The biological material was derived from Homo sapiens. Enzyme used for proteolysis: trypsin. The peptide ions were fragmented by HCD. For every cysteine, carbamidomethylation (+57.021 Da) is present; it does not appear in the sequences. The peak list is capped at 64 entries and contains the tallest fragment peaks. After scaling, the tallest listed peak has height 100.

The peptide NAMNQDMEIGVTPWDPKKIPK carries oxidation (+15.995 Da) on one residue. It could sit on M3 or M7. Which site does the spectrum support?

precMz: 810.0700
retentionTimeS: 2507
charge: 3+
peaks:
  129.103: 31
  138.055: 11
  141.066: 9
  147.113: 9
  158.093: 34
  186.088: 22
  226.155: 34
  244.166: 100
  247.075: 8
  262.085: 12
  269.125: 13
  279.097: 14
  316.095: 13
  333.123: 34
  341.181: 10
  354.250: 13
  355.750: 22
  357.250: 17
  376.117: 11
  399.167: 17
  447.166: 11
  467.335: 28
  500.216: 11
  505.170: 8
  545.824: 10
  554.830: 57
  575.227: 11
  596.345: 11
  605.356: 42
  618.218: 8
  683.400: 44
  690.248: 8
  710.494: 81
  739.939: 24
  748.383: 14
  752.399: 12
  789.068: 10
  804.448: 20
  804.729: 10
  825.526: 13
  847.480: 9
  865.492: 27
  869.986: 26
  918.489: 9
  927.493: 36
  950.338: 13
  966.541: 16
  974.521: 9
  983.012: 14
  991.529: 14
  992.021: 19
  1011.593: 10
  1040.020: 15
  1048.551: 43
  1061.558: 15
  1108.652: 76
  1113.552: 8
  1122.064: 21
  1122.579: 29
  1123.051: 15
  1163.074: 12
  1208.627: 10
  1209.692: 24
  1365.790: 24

A modification at M3 accounts for b3 at 333.123, y16 2+ at 927.493 and y18 2+ at 1048.551, whereas one at M7 does not. site: M3 | peptide: NAM[Oxidation]NQDMEIGVTPWDPKKIPK.

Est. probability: 0.99
Identified fragments: 129.103 (y1-H2O) | 147.113 (y1) | 158.093 (a2) | 186.088 (b2) | 226.155 (y2-H2O) | 244.166 (y2) | 247.075 (int DM) | 262.085 (int M[Oxidation]N) | 269.125 (b3-CH4SO) | 316.095 (b3-NH3) | 333.123 (b3) | 341.181 (int DPK) | 354.250 (int PKK) | 355.750 (y6 2+) | 357.250 (y3) | 376.117 (int DME) | 399.167 (int PWD) | 447.166 (b4) | 467.335 (y4-H2O) | 500.216 (int TPWD) | 505.170 (int M[Oxidation]NQD) | 545.824 (y9-H2O 2+) | 554.830 (y9 2+) | 575.227 (b5) | 596.345 (y10-H2O 2+) | 605.356 (y10 2+) | 683.400 (y12 2+) | 690.248 (b6) | 710.494 (y6) | 739.939 (y13 2+) | 748.383 (y19 3+) | 825.526 (y7) | 869.986 (y15 2+) | 918.489 (y16-H2O 2+) | 927.493 (y16 2+) | 950.338 (b8) | 983.012 (y17-NH3 2+) | 991.529 (y17 2+) | 1011.593 (y8) | 1040.020 (y18-NH3 2+) | 1048.551 (y18 2+) | 1108.652 (y9) | 1113.552 (y19-NH3 2+) | 1122.064 (y19 2+) | 1209.692 (y10) | 1365.790 (y12)